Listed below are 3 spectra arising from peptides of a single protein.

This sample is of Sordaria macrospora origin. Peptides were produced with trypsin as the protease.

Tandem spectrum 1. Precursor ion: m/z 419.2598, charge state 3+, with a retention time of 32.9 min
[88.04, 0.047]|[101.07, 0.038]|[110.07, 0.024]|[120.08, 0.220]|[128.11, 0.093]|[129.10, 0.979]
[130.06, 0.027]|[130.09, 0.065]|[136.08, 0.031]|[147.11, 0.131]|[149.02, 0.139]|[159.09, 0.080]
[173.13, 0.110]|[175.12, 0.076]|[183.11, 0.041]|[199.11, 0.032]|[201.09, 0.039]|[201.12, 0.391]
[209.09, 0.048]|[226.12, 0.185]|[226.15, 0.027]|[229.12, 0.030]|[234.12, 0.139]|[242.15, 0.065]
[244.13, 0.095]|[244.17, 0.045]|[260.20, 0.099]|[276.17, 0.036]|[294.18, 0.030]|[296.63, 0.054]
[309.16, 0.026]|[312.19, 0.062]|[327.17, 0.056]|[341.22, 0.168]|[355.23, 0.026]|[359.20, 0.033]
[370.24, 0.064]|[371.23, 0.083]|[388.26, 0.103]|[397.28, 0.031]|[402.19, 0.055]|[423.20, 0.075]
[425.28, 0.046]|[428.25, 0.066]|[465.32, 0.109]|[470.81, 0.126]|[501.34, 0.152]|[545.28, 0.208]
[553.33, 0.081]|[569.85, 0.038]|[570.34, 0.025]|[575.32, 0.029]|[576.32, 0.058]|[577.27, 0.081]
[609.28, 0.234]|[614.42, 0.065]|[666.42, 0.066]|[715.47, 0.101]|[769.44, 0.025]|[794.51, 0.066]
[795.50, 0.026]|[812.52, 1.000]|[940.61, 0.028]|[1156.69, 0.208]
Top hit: VTDKPTLIQLK - 99%
Assignments:
| m/z | ion |
|---|---|
| 147.11 | y1 |
| 260.20 | y2 |
| 388.26 | y3 |
| 501.34 | y4 |
| 614.42 | y5 |
| 715.47 | y6 |
| 812.52 | y7 |
| 940.61 | y8 |
| 470.81 | y8++ |
| 1156.69 | y10 |
| 201.12 | b2 |
| 129.10 | y1-H2O |
| 130.09 | y1-NH3 |
| 370.24 | y3-H2O |
| 371.23 | y3-NH3 |
| 794.51 | y7-H2O |
| 795.50 | y7-NH3 |
| 569.85 | y10-H2O++ |
| 570.34 | y10-NH3++ |
| 183.11 | b2-H2O |
| 173.13 | a2 |
| 199.11 | internal PT |
| 226.15 | internal KP |
| 242.15 | internal IQ |
| 244.13 | internal DK |
| 294.18 | internal PTL-H2O |
| 312.19 | internal PTL |
| 355.23 | internal LIQ |
| 425.28 | internal PTLI |
| 553.33 | internal PTLIQ |
| 88.04 | immonium D |
| 101.07 | immonium Q |

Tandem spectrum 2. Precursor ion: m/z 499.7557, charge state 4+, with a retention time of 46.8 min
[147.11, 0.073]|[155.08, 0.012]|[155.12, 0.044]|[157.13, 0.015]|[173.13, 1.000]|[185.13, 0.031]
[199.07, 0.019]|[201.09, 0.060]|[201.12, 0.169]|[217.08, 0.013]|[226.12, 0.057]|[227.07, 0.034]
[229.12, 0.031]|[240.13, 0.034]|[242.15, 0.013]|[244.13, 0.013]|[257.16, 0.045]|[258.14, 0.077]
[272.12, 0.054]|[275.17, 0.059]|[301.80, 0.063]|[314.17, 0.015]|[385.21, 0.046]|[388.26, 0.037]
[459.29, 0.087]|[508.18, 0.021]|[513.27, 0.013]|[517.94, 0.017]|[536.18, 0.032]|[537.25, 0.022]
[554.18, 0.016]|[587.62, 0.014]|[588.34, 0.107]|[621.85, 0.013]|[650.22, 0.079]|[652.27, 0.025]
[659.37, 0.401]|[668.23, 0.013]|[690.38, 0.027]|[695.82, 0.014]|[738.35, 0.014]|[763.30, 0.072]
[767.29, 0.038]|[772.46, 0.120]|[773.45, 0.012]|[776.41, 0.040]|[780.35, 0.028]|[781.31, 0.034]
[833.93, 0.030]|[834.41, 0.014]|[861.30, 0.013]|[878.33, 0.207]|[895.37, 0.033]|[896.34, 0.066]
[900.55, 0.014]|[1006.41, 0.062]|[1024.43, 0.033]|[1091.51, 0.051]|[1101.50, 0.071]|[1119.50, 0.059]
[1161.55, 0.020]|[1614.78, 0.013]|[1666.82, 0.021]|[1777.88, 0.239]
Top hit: TVEDGDHNLDKIAEALQK - 99%
Assignments:
| m/z | ion |
|---|---|
| 147.11 | y1 |
| 275.17 | y2 |
| 388.26 | y3 |
| 459.29 | y4 |
| 588.34 | y5 |
| 659.37 | y6 |
| 772.46 | y7 |
| 900.55 | y8 |
| 621.85 | y11++ |
| 690.38 | y12++ |
| 776.41 | y14++ |
| 517.94 | y14+++ |
| 1666.82 | y15 |
| 833.93 | y15++ |
| 201.12 | b2 |
| 257.16 | y2-H2O |
| 258.14 | y2-NH3 |
| 1777.88 | y16-H2O |
| 173.13 | a2 |
| 157.13 | internal IA-CO |
| 185.13 | internal IA |
| 201.09 | internal AE |
| 229.12 | internal VE |
| 242.15 | internal LQ |
| 244.13 | internal DK |
| 272.12 | internal AEA |
| 314.17 | internal IAE |
| 385.21 | internal IAEA |

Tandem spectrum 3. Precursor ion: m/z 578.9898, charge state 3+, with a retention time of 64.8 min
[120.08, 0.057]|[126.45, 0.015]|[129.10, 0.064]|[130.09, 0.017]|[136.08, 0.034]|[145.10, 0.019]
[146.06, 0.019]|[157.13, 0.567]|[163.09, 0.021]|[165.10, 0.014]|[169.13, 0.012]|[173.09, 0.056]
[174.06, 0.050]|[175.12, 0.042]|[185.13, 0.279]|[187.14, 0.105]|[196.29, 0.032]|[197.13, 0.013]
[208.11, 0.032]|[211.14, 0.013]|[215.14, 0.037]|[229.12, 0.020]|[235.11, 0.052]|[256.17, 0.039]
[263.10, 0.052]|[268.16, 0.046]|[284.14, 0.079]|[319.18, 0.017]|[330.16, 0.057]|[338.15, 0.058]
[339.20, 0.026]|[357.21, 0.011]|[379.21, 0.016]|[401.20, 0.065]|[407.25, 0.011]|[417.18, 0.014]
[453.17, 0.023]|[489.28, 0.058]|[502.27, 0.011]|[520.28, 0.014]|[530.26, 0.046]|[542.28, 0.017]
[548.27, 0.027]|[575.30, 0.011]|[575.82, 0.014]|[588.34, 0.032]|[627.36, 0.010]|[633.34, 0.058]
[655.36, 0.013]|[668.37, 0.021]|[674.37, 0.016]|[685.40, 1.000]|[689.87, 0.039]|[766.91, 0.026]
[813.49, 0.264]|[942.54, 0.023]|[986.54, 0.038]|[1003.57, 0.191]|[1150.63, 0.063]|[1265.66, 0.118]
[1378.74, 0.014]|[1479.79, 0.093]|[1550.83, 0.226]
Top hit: ALATIDFW[Trp->Kynurenin]KPVSNIR - 90%
Assignments:
| m/z | ion |
|---|---|
| 175.12 | y1 |
| 489.28 | y4 |
| 588.34 | y5 |
| 685.40 | y6 |
| 813.49 | y7 |
| 407.25 | y7++ |
| 1003.57 | y8 |
| 1150.63 | y9 |
| 575.82 | y9++ |
| 1265.66 | y10 |
| 633.34 | y10++ |
| 1378.74 | y11 |
| 689.87 | y11++ |
| 1479.79 | y12 |
| 1550.83 | y13 |
| 185.13 | b2 |
| 256.17 | b3 |
| 357.21 | b4 |
| 668.37 | y6-NH3 |
| 986.54 | y8-NH3 |
| 766.91 | y13-H2O++ |
| 339.20 | b4-H2O |
| 157.13 | a2 |
| 145.10 | internal AT-CO |
| 169.13 | internal PV-CO |
| 173.09 | internal AT |
| 187.14 | internal TI-CO |
| 197.13 | internal PV |
| 215.14 | internal TI |
| 229.12 | internal ID |
| 235.11 | internal DF-CO |
| 263.10 | internal DF |
| 319.18 | internal W[Trp->Kynurenin]K |
| 330.16 | internal TID |
| 338.15 | internal FW[Trp->Kynurenin] |
| 401.20 | internal ATID |
| 453.17 | internal DFW[Trp->Kynurenin] |
| 120.08 | immonium F |

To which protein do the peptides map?
Transketolase (SMACR_04018, A0A8S8ZPE7).

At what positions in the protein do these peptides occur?
TVEDGDHNLDKIAEALQK (218-235), VTDKPTLIQLK (239-249), ALATIDFWKPVSNIR (661-675).

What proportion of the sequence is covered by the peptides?
The protein has 686 residues and they cover 44 of them (6%).